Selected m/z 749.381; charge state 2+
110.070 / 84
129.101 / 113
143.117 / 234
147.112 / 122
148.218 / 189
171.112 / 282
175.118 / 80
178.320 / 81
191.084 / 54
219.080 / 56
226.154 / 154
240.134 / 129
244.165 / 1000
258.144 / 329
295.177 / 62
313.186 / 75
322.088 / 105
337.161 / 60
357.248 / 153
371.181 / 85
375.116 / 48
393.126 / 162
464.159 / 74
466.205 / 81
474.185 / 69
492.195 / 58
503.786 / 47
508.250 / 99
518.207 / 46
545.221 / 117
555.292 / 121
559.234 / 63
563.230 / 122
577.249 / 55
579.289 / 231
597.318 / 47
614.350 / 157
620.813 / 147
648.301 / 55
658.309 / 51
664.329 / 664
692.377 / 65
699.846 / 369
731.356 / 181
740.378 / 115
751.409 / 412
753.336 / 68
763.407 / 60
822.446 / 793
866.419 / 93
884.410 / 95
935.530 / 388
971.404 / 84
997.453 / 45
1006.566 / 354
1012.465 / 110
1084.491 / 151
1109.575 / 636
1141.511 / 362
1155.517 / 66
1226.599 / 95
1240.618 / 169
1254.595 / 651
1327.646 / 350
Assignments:
- 110.070: imm(H)
- 129.101: y1-H2O
- 143.117: a2
- 147.112: y1
- 171.112: b2
- 191.084: SM-CO internal
- 219.080: SM internal
- 226.154: y2-H2O
- 240.134: b3-H2O
- 244.165: y2
- 258.144: b3
- 322.088: SMC internal
- 337.161: AHQ internal
- 357.248: y3
- 393.126: ASMC internal
- 466.205: AHQE internal
- 474.185: b5-H2O
- 492.195: b5
- 503.786: y9++
- 508.250: HQEL internal
- 545.221: b6-H2O
- 555.292: y10++
- 563.230: b6
- 597.318: y5-NH3
- 614.350: y5
- 620.813: y11++
- 658.309: b7-H2O
- 664.329: y12++
- 699.846: y13++
- 740.378: prec-H2O++
- 751.409: y6
- 822.446: y7
- 884.410: b9
- 935.530: y8
- 1006.566: y9
- 1012.465: b10
- 1109.575: y10
- 1141.511: b11
- 1226.599: a12
- 1240.618: y11
- 1254.595: b12
- 1327.646: y12
First choice: VASMCAIAHQELPK - 99%
Modifications: none

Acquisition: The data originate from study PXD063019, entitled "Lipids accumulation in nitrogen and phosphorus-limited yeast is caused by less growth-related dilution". Species in the dataset: Yarrowia lipolytica and Rhodotorula toruloides. Recorded for this sample: strain: IFO0880; material: cells; method: label-free data-dependent acquisition, Orbitrap Fusion Lumos. The digest was prepared with trypsin. Fragmentation = HCD.